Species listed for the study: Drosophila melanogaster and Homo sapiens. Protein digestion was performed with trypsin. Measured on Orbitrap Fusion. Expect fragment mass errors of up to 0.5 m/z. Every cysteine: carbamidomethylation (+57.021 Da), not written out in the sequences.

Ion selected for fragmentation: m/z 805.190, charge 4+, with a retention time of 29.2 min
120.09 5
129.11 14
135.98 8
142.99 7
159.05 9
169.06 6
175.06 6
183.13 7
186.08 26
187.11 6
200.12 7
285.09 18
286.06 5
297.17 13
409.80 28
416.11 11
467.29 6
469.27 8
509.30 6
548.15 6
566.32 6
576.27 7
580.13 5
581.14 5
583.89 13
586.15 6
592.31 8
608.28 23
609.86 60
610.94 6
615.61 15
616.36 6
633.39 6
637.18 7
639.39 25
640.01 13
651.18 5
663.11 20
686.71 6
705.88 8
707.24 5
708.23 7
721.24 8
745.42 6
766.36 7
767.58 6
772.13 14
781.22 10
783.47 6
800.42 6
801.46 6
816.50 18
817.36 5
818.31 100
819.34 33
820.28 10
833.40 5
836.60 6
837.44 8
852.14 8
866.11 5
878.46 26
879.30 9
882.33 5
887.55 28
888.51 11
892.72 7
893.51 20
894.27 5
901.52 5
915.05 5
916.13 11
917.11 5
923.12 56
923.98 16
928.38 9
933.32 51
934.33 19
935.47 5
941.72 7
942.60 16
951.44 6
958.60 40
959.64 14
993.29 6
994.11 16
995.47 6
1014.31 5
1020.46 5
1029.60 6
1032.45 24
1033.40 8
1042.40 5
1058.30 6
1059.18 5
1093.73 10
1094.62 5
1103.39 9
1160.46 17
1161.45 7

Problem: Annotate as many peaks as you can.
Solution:
| m/z | ion |
|---|---|
| 818.31 | y8 |
| 923.12 | b18++ |
| 933.32 | y9 |
| 958.60 | b19++ |
| 819.34 | y8 iso1 |
| 887.55 | b17++ |
| 409.80 | y8++ |
| 186.08 | b2 |
| 878.46 | b17-H2O++ |
| 639.39 | b19+++ |
| 1032.45 | y10 |
| 608.28 | y6 |
| 663.11 | b20+++ |
| 934.33 | y9 iso1 |
| 285.09 | b3 |
| 1160.46 | y12 |
| 994.11 | b20++ |
| 583.89 | b11++ |
| 1093.73 | b23++ |
| 1103.39 | y11 |
| 1033.40 | y10 iso1 |
| 837.44 | b16++ |
| 721.24 | y7 |
| 1161.45 | y12 iso1 |
| 175.06 | y1 |
| 1029.60 | b21++ |
| 120.09 | F immonium |

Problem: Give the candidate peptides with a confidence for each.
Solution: ANVPAKPLFEVLKPPATAAAAGAVDPLGGMTSR [very strong, 99%]